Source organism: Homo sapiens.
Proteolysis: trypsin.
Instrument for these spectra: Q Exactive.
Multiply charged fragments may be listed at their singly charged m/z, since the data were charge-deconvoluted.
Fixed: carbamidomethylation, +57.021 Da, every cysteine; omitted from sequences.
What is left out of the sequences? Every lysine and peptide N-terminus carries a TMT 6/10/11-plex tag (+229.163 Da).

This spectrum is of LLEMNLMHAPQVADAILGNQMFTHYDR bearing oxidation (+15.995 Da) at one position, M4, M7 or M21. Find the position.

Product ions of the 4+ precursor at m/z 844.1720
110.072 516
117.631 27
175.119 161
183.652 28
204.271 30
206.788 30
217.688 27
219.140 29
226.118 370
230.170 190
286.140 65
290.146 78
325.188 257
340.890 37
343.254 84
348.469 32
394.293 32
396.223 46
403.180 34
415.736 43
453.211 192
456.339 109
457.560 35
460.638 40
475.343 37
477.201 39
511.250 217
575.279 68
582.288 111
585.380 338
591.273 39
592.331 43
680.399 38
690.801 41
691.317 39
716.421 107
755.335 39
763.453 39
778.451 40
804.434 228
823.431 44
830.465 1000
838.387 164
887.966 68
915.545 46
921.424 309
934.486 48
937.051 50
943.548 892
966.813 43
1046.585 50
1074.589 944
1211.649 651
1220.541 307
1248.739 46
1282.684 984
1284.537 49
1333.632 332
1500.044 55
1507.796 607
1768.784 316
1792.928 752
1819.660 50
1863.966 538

The position is M21, as in LLEMNLMHAPQVADAILGNQM[Oxidation]FTHYDR. The evidence from b7 at 1074.589, b9 at 1282.684 and b14 at 1792.928 fits M21 and not M7. b5 at 830.465, b7 at 1074.589 and b9 at 1282.684 can be explained by M21 but not by M4.

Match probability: 99%
Annotation: 110.07 -> immonium H, 175.12 -> y1, 226.12 -> PQ internal, 230.17 -> tag ion, 286.14 -> VAD internal, 290.15 -> y2, 325.19 -> PQV internal, 343.25 -> b1, 396.22 -> APQV internal, 453.21 -> y3, 456.34 -> b2, 511.25 -> PQVAD internal, 582.29 -> PQVADA internal, 585.38 -> b3, 690.80 -> y11-17^2, 691.32 -> y5, 716.42 -> b4, 830.47 -> b5, 838.39 -> y6, 887.97 -> b14-18^2, 921.42 -> y7-64, 943.55 -> b6, 1074.59 -> b7, 1211.65 -> b8, 1220.54 -> y10-64, 1282.68 -> b9, 1284.54 -> y10, 1333.63 -> y11-64, 1507.80 -> b11, 1792.93 -> b14, 1863.97 -> b15